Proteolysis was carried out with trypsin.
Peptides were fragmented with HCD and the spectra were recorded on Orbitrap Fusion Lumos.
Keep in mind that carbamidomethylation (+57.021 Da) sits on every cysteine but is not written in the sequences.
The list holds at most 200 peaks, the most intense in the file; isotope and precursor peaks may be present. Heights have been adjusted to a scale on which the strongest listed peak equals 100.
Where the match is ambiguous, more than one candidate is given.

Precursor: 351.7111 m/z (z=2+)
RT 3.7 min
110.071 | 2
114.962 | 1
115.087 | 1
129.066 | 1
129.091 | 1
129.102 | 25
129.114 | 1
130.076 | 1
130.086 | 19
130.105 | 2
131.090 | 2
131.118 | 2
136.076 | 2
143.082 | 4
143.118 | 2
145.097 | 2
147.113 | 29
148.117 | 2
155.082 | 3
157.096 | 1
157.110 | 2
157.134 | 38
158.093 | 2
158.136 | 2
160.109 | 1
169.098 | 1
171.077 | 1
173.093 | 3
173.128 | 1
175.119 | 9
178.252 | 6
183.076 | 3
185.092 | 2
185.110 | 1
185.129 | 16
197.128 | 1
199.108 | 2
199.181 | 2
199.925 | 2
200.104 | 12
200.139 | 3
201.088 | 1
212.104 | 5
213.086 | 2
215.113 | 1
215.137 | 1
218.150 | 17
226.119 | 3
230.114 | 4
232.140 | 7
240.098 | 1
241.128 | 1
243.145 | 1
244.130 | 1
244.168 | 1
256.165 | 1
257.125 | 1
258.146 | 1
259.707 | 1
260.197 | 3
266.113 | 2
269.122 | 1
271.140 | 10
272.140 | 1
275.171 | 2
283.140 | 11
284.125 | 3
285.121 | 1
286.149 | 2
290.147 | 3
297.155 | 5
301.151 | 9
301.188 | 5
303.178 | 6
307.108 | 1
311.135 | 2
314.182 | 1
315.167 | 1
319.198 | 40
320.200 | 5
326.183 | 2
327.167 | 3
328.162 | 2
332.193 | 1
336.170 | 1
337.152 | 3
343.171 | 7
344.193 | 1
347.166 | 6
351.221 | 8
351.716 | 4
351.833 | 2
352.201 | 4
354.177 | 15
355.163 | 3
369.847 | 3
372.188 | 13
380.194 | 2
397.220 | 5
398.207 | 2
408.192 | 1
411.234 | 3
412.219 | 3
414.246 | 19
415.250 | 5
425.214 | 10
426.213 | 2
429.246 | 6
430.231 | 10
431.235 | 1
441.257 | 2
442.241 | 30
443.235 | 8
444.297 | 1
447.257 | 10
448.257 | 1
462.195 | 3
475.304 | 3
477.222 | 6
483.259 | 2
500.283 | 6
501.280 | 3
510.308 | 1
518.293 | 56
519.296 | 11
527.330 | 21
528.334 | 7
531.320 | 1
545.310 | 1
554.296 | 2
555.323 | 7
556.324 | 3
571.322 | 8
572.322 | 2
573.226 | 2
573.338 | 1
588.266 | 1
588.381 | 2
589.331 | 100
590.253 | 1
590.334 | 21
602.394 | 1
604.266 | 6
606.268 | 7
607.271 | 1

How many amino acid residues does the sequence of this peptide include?
Its length is 7 residues.

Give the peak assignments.
y1 = 147.113, y2 = 218.150, y3 = 319.198, y4 = 447.257, y5 = 518.293, y6 = 589.331, b2 = 185.129, b3 = 256.165, y1-H2O = 129.102, y1-NH3 = 130.086, y2-H2O = 200.139, y3-H2O = 301.188, y4-H2O = 429.246, y4-NH3 = 430.231, y5-H2O = 500.283, y6-H2O = 571.322, a2 = 157.134, int. AA-CO = 115.087, int. AA = 143.082, int. TA-CO = 145.097, int. TA-H2O = 155.082, int. TA = 173.093, int. AQ = 200.104, int. QT-H2O = 212.104, int. QT = 230.114, int. AAQ = 271.140, int. AQT-H2O = 283.140, int. AQT = 301.151, int. AAQT = 372.188, y1-NH3 isotope = 131.090, y1 isotope = 148.117, a2 isotope = 158.136, y3 isotope = 320.200, y4-NH3 isotope = 431.235, y4 isotope = 448.257, y5 isotope = 519.296, y6-H2O isotope = 572.322, y6 isotope = 590.334

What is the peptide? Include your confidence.
1. IAAQTAK	0.99

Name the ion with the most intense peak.
The peak at m/z 589.331 comes from y6, that is, the last 6 residues (AAQTAK), charge 1+.

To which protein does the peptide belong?
Transcription termination/antitermination protein NusA (nusA, Q2RJM8), residues 105 to 111 (shared; other genes: 1).